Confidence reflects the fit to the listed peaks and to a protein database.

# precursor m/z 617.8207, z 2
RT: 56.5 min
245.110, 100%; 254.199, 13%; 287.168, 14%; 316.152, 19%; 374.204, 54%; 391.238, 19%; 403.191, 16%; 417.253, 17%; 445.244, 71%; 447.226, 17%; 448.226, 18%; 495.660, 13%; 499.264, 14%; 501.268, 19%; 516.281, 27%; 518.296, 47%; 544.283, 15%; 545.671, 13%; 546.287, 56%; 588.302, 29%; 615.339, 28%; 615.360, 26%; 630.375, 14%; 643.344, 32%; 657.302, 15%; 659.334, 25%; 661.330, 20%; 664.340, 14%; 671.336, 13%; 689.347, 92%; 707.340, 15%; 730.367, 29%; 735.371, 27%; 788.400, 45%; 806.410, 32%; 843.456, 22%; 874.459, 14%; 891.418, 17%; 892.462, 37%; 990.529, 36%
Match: ALFDVPYLAPE
Confidence: 99%
Close rivals: none in contention
Modifications: none
Monoisotopic mass: 1233.6281 Da
Share of listed intensity explained: 54%
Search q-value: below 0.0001
Precursor neutral mass: 1233.627 Da
Cleavage: one end was not made by the enzyme
Residues whose order the peaks leave open: A1-D4, P10-E11
Labelled peaks: {"245.110": "y2", "689.347": "y6", "445.244": "int PYLA", "546.287": "b5", "374.204": "int PYL", "518.296": "a5", "788.400": "b7-H2O", "990.529": "b9", "806.410": "b7", "643.344": "b6", "316.152": "y3", "447.226": "b4", "671.336": "y6-H2O"}

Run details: The sample derives from Caulobacter vibrioides NA1000. The sample: strain: NA1000; medium: PYE. Digestion enzyme: trypsin. These spectra were measured on timsTOF Pro.